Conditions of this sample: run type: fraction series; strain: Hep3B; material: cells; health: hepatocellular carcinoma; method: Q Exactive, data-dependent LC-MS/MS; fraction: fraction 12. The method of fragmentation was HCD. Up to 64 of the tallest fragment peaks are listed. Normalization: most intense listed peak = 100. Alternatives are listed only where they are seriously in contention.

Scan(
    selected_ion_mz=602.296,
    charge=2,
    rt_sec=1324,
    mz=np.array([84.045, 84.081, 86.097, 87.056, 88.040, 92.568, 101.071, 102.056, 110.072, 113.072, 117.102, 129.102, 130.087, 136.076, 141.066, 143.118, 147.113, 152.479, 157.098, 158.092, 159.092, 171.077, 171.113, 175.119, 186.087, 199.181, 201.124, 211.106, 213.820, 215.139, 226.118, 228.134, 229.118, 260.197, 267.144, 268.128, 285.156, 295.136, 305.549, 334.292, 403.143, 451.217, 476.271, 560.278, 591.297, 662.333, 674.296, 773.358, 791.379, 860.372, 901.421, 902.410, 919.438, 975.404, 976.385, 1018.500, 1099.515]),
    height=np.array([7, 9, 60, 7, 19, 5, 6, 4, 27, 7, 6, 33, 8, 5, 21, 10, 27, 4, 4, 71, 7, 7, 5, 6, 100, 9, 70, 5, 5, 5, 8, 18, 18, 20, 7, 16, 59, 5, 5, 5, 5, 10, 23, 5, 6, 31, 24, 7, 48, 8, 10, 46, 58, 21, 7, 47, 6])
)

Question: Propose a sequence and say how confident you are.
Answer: NAVQEADSELK (0.99)

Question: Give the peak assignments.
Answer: {"84.045": "Imm-E-H2O", "84.081": "Imm-K-NH3", "86.097": "Imm-L/I", "87.056": "a1", "88.040": "Imm-D", "101.071": "Imm-Q", "102.056": "Imm-E", "129.102": "y1-H2O", "130.087": "y1-NH3", "143.118": "internal-AV-CO", "147.113": "y1", "158.092": "a2", "171.113": "internal-AV", "186.087": "b2", "228.134": "internal-VQ", "260.197": "y2", "267.144": "b3-H2O", "268.128": "b3-NH3", "285.156": "b3", "403.143": "internal-EADS", "451.217": "y8-H2O 2+", "476.271": "y4", "591.297": "y5", "662.333": "y6", "791.379": "y7", "901.421": "y8-H2O", "902.410": "y8-NH3", "919.438": "y8", "1018.500": "y9"}

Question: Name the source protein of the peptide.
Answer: Zinc finger MYM-type protein 4 (ZMYM4, Q5VZL5), residues 1117 to 1127.

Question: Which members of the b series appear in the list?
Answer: b2 and b3.

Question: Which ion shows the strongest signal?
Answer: m/z 186.087 is due to b2, that is, the first 2 residues (NA), charge 1+.

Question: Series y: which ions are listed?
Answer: y1, y2, y4, y5, y6, y7, y8 and y9.